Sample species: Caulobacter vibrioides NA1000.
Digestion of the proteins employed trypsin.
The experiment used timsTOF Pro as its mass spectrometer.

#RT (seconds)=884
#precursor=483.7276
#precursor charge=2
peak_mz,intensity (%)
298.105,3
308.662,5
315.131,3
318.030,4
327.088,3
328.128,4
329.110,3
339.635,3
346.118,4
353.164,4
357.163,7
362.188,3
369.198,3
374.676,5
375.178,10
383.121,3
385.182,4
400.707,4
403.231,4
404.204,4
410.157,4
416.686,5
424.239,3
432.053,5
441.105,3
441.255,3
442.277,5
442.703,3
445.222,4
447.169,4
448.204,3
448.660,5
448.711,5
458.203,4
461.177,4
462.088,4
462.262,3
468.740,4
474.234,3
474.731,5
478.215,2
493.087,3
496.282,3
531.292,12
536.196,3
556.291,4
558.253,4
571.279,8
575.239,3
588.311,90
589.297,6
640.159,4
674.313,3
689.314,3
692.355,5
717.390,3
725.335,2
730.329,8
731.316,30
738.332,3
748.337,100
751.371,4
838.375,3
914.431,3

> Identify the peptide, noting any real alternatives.
1) AFC[+57.0215]GQEVR [high, 99%]

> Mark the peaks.
748.337 → y6
588.311 → y5
731.316 → y6-NH3
531.292 → y4
730.329 → y6-H2O
571.279 → y5-NH3
474.731 → prec-H2O(2+)
374.676 → y6(2+)
346.118 → C[+57.0215]GQ internal
403.231 → y3
448.204 → y7(2+)
315.131 → GQE internal

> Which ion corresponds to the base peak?
The identity of the m/z 748.337 peak is y6: the last 6 residues (CGQEVR), charge 1+.

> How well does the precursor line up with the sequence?
Referenced to the computed m/z of 483.7267, the error is +1.8 ppm.

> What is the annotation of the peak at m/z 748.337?
What appears at m/z 748.337 is y6, namely the last 6 residues (CGQEVR), charge 1+.